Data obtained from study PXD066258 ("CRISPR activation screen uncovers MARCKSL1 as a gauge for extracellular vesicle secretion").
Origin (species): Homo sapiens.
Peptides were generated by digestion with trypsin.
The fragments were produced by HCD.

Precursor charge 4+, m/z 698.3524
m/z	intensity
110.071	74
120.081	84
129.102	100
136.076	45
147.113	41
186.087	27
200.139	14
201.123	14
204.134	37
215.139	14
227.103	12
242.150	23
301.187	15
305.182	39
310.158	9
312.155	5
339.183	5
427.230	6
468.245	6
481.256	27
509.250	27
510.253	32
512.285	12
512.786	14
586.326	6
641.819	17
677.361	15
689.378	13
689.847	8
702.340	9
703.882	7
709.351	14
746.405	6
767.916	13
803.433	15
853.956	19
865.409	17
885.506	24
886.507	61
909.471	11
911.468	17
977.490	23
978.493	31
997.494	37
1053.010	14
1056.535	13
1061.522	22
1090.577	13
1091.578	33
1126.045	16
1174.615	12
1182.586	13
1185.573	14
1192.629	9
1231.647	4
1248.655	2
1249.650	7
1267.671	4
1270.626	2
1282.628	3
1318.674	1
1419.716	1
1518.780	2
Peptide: LQGQLEQGDDTAAERLEKVYEELR (0.90)
Formula: C118H192N34O44
Theoretical neutral mass: 2789.3832 Da
Error: -1.0 ppm
Share of listed intensity explained: 21%
Bond coverage: 10 of 23
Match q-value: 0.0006
Taxon: Homo sapiens
Observed mass: 2789.380 Da
Annotated peaks: Y immonium 136.076; b2 242.150; b4 427.230; y5 709.351; y12 2+ 767.916; y13 2+ 803.433; y14 2+ 853.956; y15 2+ 911.468; y17 2+ 997.494; y18-NH3 2+ 1053.010; y18 2+ 1061.522; y19 2+ 1126.045; y20 2+ 1182.586